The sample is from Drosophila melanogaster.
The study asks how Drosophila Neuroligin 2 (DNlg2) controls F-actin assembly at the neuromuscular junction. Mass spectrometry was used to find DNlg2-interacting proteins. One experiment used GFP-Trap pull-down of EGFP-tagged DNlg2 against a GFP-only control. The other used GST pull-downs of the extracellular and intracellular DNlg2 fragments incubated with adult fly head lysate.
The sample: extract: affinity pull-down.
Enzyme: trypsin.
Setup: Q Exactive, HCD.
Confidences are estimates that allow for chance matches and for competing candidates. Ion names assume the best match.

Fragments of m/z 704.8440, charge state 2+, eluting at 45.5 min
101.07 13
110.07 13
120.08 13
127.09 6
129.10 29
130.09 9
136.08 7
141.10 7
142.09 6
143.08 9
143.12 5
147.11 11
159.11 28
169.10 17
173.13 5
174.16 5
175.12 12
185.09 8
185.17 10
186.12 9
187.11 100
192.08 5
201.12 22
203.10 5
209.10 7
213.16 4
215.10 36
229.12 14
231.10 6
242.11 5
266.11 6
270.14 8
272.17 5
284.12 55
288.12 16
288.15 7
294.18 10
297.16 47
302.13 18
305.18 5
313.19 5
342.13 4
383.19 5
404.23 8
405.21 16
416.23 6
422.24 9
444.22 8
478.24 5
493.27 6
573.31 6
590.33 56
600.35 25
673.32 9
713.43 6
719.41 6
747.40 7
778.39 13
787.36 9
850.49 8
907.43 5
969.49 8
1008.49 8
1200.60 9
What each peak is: 147.11 y(1)+; 294.18 y(2)+; 422.24 y(3)+; 493.27 y(4)+; 590.33 y(5)+; 778.39 y(7)+; 907.43 y(8)+; 1008.49 y(9)+; 215.10 b(2)+; 302.13 b(3)+; 129.10 y(1)-H2O+; 130.09 y(1)-NH3+; 404.23 y(3)-H2O+; 405.21 y(3)-NH3+; 573.31 y(5)-NH3+; 284.12 b(3)-H2O+; 383.19 b(4)-H2O+; 187.11 a(2)+; 141.10 internal-PA-CO; 169.10 internal-PA; 173.13 internal-VT-CO; 201.12 internal-VT; 203.10 internal-TE-CO; 231.10 internal-TE; 270.14 internal-SVT-H2O; 288.12 internal-TEG; 288.15 internal-SVT; 297.16 internal-PAQ; 444.22 internal-PAQF; 101.07 imm(Q); 120.08 imm(F)
Sequence: DVSVTEGMPAQFK 0.99
Formula: C61H97N15O21S
Error: +2.2 ppm
Share of listed intensity explained: 67%
Bonds covered: 10 of 12
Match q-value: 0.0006